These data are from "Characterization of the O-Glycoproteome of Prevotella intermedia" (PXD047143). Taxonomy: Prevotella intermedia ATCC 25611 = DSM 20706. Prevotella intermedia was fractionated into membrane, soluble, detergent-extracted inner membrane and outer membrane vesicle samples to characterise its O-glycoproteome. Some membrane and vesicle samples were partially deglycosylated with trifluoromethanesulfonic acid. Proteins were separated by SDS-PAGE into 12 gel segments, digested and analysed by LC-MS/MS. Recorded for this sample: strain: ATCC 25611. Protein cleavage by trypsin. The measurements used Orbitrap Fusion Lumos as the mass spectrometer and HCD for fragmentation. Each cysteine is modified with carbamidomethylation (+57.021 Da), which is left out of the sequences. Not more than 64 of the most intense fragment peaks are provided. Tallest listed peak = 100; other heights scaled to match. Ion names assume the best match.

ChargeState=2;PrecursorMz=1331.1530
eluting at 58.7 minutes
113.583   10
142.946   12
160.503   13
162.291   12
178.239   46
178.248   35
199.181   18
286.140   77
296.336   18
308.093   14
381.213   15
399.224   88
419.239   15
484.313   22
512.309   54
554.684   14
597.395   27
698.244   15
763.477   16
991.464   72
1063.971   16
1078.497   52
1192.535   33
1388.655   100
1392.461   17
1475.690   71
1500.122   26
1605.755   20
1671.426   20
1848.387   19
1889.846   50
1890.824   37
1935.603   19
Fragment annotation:
  419.24 y3
  991.46 y9
  1078.50 y10
  1192.54 y11
  1388.66 y13
  1475.69 y14
  1889.85 y18
  286.14 b3
  399.22 b4
  512.31 b5
  381.21 b4-H2O
  484.31 a5
Putative IDs:
  DGIILLFGNNESPVNSPAN(-nh3)GYSPFR - speculative, 35%
Measured neutral mass: 2660.291 Da